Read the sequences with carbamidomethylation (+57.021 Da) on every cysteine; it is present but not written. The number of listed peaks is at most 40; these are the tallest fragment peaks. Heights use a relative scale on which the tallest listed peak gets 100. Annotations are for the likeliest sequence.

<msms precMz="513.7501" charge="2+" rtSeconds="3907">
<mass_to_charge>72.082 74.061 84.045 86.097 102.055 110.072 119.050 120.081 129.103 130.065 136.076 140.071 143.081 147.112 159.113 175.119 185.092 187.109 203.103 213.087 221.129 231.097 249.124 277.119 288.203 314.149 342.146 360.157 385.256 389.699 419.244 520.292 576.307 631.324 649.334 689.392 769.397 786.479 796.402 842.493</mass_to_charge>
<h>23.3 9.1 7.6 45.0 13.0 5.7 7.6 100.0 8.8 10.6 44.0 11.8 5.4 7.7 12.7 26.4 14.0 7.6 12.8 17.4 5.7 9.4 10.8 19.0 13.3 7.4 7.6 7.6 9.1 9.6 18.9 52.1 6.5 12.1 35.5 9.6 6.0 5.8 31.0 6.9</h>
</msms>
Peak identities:
74.06,imm. T
84.05,imm. E-H2O
86.10,imm. L/I
102.06,a(1)
120.08,imm. F
175.12,y(1)
203.10,a(2)
213.09,b(2)-H2O
221.13,TF-CO internal
231.10,b(2)
249.12,TF internal
277.12,FE internal
288.20,y(2)
360.16,b(3)-H2O
389.70,y(6)-H2O^2
419.24,y(3)
520.29,y(4)
631.32,y(5)-H2O
649.33,y(5)
796.40,y(6)
Match: ETFETMIR (prob. 0.99)
Elemental formula: C44H71N11O15S
Calculated mass: 1025.4852 Da
Error: +0.5 ppm
Observed mass: 1025.486 Da

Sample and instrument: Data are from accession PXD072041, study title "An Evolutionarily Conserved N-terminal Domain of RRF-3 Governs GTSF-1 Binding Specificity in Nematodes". Species listed for the study: Caenorhabditis briggsae and Pristionchus pacificus. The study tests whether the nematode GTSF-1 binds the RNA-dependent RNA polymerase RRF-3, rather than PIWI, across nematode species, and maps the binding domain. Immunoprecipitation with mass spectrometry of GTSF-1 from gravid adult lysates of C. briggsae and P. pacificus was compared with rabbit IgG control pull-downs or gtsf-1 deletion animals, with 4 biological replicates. Sample details: material: whole animals (gravid adults); genotype: wild type; treatment: IgG control (rabbit IgG); time: adult; extract: immunoprecipitation. The sample was digested using trypsin. Spectra were recorded on Q Exactive Plus using HCD fragmentation.